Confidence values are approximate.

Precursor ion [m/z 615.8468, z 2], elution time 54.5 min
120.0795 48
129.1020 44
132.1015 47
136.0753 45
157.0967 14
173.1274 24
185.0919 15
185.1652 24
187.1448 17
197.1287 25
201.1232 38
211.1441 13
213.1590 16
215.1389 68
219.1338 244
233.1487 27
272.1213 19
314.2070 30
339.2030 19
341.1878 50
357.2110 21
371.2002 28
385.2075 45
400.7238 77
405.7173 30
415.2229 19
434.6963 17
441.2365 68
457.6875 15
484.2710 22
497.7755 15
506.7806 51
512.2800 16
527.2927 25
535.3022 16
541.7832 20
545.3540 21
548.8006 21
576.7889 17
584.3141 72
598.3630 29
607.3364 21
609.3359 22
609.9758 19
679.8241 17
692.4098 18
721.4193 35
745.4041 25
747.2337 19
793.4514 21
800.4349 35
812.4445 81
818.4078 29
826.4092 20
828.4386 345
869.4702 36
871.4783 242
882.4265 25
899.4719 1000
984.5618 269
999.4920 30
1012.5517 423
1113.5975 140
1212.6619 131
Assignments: y2 +TV at 219.1338 | b2 +SP at 185.0919 | b5 +RSV at 527.2927 | b6 +G at 584.3141 | b8 +PF at 828.4386 | b9 +A at 899.4719 | b10 +L at 1012.5517 | b10^2+ at 506.7806 | b11 +T at 1113.5975 | y2-H2O at 201.1232 | y3-H2O at 314.2070 | b8-H2O^2+ at 405.7173 | b9-H2O^2+ at 441.2365 | b10-H2O^2+ at 497.7755 | a2 at 157.0967 | a8 at 800.4349 | a9 at 871.4783 | a10 at 984.5618 | precursor-NH3^2+ at 607.3364 | int(LT-CO) at 187.1448 | int(LT-H2O) at 197.1287 | int(LT) at 215.1389 | imm F at 120.0795
First choice: SPRSVGPFALTV, probability 99%
Elemental formula: C56H91N15O16
Calculated monoisotopic mass: 1229.6768 Da
Matched intensity: 72%
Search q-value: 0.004
From protein: Trafficking protein particle complex subunit 9 (TRAPPC9, Q96Q05)
Location: 1051-1062
Organism: Homo sapiens
Residues the ladder does not order: S1-P2, R3-V5, P7-F8

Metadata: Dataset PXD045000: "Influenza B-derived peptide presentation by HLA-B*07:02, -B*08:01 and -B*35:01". Derived from Homo sapiens. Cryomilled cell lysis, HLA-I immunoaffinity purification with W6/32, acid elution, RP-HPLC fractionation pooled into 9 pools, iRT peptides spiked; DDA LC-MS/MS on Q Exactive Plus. Sample details: strain: C1R.B*07:02; material: B-lymphoblastoid cells; genotype: transfected with HLA-B*07:02; treatment: uninfected; extract: HLA class I peptides immunopurified with W6/32 antibody; fraction: pool 7. The peptides were analyzed without enzymatic digestion.